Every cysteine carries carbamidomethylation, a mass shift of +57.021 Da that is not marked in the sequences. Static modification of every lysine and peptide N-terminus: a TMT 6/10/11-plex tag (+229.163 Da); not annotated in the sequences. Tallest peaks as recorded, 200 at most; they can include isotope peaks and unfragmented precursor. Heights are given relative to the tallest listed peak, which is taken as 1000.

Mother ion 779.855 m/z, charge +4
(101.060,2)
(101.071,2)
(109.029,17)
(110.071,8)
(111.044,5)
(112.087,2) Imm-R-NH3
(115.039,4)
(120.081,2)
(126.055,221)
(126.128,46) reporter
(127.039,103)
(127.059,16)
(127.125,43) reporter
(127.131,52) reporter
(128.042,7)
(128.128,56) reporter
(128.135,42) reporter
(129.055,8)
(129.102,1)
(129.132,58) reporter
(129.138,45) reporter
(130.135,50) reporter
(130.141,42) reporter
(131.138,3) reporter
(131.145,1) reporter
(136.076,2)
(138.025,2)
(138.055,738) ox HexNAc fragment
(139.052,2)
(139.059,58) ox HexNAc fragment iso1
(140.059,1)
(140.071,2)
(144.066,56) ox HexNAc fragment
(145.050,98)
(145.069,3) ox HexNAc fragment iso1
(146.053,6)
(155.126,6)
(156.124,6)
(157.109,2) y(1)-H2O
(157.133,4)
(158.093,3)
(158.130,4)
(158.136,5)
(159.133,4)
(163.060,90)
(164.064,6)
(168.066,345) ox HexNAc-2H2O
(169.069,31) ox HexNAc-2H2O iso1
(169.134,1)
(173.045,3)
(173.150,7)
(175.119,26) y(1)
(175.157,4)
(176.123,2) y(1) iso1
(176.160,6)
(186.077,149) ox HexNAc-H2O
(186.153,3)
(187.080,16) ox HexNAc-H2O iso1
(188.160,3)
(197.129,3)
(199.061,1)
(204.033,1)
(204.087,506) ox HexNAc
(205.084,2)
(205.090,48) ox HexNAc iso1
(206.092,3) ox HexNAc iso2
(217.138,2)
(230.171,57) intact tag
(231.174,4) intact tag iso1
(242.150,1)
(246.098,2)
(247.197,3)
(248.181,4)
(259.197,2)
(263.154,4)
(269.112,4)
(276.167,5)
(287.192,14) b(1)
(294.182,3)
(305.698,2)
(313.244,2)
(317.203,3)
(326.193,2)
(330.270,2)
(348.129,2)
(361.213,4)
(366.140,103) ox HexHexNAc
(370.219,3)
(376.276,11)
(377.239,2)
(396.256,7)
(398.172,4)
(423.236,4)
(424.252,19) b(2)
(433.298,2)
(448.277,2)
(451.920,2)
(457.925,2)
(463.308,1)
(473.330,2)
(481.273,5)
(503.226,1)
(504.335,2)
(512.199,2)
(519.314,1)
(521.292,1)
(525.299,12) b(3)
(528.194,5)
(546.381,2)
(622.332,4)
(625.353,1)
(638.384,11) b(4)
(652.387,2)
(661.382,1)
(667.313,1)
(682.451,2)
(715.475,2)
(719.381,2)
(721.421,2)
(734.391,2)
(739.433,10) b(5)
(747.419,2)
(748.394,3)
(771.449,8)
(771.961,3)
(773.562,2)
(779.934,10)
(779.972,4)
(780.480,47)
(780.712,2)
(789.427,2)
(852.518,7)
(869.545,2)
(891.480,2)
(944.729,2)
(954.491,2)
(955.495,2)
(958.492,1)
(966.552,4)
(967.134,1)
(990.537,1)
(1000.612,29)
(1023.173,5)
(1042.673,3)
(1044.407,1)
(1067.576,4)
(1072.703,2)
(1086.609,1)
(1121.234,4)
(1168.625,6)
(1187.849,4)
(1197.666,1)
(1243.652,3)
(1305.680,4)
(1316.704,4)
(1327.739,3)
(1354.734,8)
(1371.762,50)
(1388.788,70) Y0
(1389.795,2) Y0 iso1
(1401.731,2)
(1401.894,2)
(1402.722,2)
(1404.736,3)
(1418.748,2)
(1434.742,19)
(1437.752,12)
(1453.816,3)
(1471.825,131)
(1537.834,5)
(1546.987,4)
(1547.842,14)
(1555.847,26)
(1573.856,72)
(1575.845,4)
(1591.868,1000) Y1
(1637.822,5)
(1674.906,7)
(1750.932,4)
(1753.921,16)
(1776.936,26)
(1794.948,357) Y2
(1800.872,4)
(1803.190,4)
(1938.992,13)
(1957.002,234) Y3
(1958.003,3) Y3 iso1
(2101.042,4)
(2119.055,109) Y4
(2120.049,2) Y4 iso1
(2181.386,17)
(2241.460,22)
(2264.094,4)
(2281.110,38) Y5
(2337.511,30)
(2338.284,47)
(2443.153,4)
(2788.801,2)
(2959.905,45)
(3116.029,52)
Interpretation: GHTLTLNFTR carrying about 1728 Da of N-glycan of unsettled composition
P(correct): 0.90

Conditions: The sample under study is from Homo sapiens. Conditions of this sample: strain: iPSC line with NKX2-1 GFP and SFTPC tdTomato reporters; material: iPSC-derived alveolar epithelial type 2 cells; genotype: doxycycline-inducible KRAS G12D in AAVS1; extract: whole proteome; tmt mix: doxycycline vs vehicle. Digest: trypsin. Mass spectrometer: Q Exactive HF-X. Where isotope peaks gave a fragment's charge, it was converted to its singly charged m/z.